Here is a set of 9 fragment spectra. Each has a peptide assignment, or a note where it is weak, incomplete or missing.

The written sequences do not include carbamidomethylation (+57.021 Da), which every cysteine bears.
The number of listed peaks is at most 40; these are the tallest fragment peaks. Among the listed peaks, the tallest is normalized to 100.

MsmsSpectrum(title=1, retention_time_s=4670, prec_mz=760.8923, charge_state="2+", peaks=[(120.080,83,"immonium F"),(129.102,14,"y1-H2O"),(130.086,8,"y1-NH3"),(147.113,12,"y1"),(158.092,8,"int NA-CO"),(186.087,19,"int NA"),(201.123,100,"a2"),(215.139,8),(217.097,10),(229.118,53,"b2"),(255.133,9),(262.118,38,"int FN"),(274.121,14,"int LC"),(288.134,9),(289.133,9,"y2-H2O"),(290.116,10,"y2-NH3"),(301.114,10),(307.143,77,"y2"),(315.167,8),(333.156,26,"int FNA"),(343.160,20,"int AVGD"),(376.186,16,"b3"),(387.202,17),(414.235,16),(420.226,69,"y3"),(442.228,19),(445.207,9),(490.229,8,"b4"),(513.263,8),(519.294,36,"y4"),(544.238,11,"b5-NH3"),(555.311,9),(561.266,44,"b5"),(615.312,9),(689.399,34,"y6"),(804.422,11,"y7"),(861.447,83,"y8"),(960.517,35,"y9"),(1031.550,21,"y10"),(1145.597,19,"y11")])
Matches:
1) DLFNAVGDGIVLCK - 99%
Modified residues: only the fixed ones
Backbone bonds with an ion: 11 of 13
Species: Homo sapiens

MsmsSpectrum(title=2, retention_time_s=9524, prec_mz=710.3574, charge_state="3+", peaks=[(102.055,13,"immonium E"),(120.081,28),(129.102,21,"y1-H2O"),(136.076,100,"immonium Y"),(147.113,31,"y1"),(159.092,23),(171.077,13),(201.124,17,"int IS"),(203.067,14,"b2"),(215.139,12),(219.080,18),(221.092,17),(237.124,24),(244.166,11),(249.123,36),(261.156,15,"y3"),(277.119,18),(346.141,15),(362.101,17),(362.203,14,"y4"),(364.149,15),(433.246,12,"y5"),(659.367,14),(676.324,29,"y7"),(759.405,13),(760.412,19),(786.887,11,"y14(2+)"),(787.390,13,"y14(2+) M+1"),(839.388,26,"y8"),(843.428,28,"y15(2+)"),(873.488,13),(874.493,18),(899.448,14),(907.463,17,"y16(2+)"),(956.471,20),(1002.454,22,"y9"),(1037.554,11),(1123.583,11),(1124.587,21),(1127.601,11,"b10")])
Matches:
1) SDLQLDRISVYYNEATGGK - 99%
Modified residues: none
Backbone bonds with an ion: 11 of 18
Species: Homo sapiens

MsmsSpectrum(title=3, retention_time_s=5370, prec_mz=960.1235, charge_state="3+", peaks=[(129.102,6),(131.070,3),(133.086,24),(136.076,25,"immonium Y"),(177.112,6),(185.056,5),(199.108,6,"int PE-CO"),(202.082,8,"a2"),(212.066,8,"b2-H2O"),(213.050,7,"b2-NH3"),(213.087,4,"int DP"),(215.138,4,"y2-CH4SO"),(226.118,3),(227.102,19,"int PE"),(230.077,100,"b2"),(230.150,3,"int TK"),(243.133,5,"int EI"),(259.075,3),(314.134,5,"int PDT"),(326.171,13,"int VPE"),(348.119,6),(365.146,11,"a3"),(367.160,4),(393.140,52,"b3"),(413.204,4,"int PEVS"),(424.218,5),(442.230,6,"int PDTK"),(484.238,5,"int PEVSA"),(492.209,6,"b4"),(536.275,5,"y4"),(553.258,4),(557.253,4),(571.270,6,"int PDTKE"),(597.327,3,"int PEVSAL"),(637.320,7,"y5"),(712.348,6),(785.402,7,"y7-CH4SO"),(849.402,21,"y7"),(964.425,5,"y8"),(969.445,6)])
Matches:
1) DNYVPEVSALDQEIIEVDPDTKEM(+15.99)L - 90%
Modified residues: oxidation on M24
Backbone bonds with an ion: 7 of 24
Species: Homo sapiens

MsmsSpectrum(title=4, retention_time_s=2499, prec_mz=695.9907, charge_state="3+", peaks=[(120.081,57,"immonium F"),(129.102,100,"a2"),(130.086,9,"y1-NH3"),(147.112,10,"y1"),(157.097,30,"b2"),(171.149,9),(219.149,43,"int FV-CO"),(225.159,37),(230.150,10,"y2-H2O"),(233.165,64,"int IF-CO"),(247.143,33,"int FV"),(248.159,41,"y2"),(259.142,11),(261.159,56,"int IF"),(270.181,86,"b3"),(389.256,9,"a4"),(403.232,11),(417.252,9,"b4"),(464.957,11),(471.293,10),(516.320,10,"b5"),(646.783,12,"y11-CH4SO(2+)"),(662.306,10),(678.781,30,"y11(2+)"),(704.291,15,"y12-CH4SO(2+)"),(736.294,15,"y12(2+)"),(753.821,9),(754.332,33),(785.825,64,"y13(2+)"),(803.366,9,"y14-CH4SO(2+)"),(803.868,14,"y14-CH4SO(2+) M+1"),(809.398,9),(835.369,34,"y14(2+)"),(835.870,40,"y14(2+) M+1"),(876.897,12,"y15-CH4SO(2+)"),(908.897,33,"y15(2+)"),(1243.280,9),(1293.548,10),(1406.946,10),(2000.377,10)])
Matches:
1) GVIFVVDSSDEERM(+15.99)EETK - 99%
Modified residues: oxidation on M14
Backbone bonds with an ion: 8 of 17
Species: Homo sapiens

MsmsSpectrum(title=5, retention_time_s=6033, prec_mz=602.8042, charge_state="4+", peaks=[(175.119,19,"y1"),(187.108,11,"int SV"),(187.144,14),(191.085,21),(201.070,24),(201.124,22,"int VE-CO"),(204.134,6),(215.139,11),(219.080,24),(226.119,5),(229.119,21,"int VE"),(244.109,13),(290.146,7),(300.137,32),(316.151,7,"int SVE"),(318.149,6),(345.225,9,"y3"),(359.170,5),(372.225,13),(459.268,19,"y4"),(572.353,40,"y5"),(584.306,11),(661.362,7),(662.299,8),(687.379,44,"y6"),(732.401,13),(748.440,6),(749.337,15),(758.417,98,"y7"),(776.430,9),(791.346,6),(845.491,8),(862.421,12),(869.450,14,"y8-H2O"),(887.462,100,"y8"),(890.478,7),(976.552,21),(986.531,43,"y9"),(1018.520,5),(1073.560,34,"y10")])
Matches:
1) KYEN(+0.98)ELCLRQSVEADINGLR - 60%
2) KYENELCLRQ(+0.98)SVEADINGLR - 20%
3) KYENELCLRQSVEADINGLR with an M+1 precursor - 5%
Species: Homo sapiens

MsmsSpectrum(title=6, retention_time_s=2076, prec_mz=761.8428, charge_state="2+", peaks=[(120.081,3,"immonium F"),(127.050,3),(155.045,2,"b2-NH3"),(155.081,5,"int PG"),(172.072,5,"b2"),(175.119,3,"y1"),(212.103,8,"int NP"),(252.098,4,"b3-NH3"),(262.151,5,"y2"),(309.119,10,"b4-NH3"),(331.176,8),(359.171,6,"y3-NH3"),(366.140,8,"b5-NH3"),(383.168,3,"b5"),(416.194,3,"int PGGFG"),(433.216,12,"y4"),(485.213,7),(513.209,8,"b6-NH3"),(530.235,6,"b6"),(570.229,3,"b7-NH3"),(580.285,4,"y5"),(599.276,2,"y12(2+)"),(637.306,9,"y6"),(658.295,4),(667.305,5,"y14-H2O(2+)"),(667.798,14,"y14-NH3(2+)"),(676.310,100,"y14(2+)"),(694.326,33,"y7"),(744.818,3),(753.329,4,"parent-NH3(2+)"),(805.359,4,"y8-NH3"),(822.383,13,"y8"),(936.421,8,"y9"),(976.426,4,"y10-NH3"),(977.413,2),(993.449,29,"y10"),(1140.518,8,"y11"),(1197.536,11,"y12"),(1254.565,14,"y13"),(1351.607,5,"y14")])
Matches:
1) GNPGGFGNQGGFGNSR - 99%
Modified residues: none
Backbone bonds with an ion: 13 of 15
Species: Homo sapiens

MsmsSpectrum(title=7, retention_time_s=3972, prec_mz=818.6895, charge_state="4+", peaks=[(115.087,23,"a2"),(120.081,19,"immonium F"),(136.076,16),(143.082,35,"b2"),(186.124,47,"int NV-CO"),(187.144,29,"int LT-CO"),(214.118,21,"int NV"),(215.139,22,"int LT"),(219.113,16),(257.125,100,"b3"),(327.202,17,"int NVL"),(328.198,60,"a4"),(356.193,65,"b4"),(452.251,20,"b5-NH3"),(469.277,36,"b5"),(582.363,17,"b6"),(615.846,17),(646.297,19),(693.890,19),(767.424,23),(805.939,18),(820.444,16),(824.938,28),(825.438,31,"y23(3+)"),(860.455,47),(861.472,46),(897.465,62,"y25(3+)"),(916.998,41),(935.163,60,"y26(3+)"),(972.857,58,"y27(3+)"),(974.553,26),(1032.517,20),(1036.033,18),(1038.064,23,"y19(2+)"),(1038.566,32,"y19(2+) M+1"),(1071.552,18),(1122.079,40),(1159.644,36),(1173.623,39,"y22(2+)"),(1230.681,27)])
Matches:
1) AANVLLSEQGDVKLADFGVAGQLTDTQIKRN - 90%
Modified residues: none
Backbone bonds with an ion: 8 of 30

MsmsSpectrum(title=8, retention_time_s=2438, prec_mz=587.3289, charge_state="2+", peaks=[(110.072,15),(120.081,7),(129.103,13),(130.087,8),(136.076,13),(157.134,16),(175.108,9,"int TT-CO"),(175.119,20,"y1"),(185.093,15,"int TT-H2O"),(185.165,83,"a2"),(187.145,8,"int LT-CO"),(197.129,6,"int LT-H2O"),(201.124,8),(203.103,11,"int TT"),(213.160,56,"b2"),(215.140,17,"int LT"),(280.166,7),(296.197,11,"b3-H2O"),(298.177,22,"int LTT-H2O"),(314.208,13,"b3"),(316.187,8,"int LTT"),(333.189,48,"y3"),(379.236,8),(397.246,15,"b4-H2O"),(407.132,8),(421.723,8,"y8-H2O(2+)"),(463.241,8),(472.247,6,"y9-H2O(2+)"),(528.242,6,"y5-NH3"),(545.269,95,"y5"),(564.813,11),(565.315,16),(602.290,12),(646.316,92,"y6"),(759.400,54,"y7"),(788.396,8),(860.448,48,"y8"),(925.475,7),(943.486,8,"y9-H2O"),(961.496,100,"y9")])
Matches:
1) VLTTLTPDTGR - 99%
Modified residues: none
Backbone bonds with an ion: 7 of 10

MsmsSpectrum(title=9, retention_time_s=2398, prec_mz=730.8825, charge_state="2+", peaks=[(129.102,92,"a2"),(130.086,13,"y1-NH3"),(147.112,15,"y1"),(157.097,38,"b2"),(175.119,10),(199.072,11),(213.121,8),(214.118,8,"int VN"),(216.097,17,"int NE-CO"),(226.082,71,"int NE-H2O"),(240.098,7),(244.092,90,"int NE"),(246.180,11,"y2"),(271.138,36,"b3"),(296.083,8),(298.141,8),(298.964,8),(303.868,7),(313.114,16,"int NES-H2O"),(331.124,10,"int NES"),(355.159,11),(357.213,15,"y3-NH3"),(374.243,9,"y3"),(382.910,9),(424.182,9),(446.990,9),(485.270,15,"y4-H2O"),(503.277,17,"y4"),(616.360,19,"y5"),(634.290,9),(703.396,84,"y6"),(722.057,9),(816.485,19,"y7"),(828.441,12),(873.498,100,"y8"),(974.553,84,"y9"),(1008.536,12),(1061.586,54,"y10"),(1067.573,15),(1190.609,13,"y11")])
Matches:
1) GVNESTGLSLEQVK - 99%
Modified residues: none
Backbone bonds with an ion: 12 of 13
Species: Homo sapiens

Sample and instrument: Taxonomy: Homo sapiens. Fragmentation by HCD.